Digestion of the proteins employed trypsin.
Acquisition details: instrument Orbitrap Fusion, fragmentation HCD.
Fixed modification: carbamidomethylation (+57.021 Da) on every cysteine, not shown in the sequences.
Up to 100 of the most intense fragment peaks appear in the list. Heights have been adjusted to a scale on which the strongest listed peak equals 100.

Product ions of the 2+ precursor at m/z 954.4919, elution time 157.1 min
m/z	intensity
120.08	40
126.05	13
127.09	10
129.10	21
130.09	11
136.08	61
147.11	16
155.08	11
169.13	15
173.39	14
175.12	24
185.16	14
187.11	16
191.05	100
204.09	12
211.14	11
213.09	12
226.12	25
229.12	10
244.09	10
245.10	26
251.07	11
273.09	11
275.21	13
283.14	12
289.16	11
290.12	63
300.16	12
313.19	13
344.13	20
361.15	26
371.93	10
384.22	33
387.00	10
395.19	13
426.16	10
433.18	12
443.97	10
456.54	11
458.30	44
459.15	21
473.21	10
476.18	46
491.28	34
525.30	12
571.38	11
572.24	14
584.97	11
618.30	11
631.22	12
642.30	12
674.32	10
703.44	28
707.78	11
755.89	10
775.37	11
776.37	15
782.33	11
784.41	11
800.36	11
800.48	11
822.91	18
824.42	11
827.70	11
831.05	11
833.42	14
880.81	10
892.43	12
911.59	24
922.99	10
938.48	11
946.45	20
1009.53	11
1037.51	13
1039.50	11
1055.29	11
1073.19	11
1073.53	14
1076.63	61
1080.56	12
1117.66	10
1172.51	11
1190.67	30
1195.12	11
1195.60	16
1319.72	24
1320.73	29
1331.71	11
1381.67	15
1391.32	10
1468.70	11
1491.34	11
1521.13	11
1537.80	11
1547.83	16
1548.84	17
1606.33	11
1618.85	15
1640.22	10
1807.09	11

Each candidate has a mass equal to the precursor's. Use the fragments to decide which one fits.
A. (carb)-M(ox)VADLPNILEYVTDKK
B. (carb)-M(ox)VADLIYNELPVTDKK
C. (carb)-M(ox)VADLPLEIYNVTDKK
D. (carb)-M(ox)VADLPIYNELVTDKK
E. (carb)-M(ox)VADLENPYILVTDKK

The answer is (carb)-M(ox)VADLENPYILVTDKK, option E. Ion types: b and y; matched: 11 for A, 11 for B, 10 for C, 11 for D and 13 for E.

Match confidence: high
Fragment matches:
y(1)-H2O	129.10
y(1)-NH3	130.09
Y immonium	136.08
y(1)	147.11
b(1)	191.05
b(2)-CH4SO	226.12
y(2)	275.21
b(2)	290.12
internal ADL	300.16
b(3)	361.15
b(4)	476.18
y(4)	491.28
y(6)	703.44
y(9)	1076.63
y(10)	1190.67
y(11)	1319.72
y(11) isotope	1320.73
y(13)	1547.83
y(14)	1618.85